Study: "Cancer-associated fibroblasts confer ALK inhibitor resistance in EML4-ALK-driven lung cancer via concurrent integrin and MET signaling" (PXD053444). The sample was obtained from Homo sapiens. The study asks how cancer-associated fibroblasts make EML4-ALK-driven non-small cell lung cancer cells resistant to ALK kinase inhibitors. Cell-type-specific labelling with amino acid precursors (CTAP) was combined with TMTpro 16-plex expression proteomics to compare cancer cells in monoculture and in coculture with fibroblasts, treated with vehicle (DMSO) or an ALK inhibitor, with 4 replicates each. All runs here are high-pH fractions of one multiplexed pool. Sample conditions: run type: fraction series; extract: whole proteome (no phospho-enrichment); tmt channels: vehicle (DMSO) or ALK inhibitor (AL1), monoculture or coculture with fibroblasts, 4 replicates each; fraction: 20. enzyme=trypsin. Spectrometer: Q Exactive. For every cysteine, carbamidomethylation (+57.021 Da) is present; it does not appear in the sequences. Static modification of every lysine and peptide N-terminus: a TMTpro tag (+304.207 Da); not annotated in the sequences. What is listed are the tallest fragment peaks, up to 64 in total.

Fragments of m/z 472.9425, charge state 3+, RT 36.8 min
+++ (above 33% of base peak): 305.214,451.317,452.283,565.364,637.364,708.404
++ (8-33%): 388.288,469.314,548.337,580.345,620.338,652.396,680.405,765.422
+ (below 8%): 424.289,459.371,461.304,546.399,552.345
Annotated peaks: 305.214 is tag ion | 424.289 is a1 | 451.317 is y1 | 452.283 is b1 | 548.337 is y2-NH3 | 552.345 is a2 | 565.364 is y2 | 580.345 is b2 | 620.338 is b3-NH3 | 637.364 is b3 | 652.396 is y3 | 680.405 is a4 | 708.404 is b4 | 765.422 is b5
Interpretation: FQGAGSNK, probability 99%
Modifications: only the fixed ones
Molecular formula: C50[13C]14H103N13[15N]4O18
Mass error: +2.7 ppm
Intensity explained: 87%
Cleavages seen: 7 of 7
Taxon: Homo sapiens
Neutral mass: 1415.806 Da
Stretches of unproven order: none